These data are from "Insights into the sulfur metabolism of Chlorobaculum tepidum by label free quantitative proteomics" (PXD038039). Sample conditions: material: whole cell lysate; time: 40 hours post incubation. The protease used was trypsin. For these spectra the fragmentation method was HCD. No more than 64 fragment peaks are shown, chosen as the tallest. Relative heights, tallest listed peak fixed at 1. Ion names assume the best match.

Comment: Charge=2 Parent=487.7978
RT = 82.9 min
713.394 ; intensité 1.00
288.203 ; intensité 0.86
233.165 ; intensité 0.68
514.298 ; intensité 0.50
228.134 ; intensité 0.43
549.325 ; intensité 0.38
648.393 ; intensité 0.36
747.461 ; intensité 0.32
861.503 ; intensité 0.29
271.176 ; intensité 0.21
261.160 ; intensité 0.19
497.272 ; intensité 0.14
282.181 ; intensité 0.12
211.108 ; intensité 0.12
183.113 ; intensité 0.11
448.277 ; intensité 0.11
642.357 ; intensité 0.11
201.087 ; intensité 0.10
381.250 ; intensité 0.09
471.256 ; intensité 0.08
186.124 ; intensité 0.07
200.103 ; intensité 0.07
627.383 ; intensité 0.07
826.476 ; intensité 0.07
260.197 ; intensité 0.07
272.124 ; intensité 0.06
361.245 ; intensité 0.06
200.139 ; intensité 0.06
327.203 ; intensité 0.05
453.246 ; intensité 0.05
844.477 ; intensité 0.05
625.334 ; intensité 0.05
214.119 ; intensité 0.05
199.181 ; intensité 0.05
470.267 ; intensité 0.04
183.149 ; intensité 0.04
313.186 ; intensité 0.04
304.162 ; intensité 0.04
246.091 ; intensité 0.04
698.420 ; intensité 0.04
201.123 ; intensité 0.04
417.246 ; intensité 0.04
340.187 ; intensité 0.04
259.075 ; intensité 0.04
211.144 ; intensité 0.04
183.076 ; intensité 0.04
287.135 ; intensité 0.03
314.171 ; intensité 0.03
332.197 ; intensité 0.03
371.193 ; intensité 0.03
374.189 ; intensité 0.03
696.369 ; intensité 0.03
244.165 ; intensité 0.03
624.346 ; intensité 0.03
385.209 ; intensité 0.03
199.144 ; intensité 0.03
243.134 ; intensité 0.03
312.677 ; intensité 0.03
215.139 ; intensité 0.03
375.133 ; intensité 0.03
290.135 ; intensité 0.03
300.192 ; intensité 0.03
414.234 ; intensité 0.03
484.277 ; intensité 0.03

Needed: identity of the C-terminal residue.
Lysine, written K.

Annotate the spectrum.
260.197 -> y2 +LK, 361.245 -> y3 +T, 448.277 -> y4 +S, 549.325 -> y5 +T, 648.393 -> y6 +V, 747.461 -> y7 +V, 861.503 -> y8 +N, 228.134 -> b2 +IN, 327.203 -> b3 +V, 844.477 -> y8-NH3, 211.108 -> b2-NH3, 200.139 -> a2, 272.124 -> internal TST-H2O, 282.181 -> internal VVT-H2O, 290.135 -> internal TST, 300.192 -> internal VVT, 313.186 -> internal NVV, 414.234 -> internal NVVT

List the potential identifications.
INVVTSTLK 99%